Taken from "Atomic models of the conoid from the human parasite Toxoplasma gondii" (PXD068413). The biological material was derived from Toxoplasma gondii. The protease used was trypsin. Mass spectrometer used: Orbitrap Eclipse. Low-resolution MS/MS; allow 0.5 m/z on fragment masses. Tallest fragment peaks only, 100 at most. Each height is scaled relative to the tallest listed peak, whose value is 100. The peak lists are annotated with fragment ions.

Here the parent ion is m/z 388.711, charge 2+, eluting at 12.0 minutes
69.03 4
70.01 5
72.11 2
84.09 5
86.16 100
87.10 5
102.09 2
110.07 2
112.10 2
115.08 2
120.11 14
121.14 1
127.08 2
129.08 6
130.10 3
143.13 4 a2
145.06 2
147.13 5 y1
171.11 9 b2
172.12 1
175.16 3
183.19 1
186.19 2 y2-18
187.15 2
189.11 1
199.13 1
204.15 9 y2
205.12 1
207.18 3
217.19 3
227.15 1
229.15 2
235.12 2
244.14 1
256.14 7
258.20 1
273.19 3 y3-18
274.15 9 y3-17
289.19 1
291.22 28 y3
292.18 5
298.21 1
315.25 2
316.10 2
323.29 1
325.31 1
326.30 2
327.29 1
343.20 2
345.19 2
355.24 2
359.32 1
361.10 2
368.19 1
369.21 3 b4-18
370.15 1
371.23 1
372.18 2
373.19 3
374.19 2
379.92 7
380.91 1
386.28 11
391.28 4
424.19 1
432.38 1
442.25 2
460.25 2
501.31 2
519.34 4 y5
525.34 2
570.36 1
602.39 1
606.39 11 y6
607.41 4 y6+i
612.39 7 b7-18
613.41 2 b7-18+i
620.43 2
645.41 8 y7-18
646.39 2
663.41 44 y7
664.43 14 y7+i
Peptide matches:
- IGSEVSGK [confident]
Modified residues: none
Elemental formula: C32H57N9O13
Backbone bonds with an ion: 6 of 7
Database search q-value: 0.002
Protein match: Eukaryotic porin protein (TGME49_263300, A0A125YUK0)
Organism: Toxoplasma gondii
Neutral mass: 775.407 Da
Order not fixed by the main ion series: E4-V5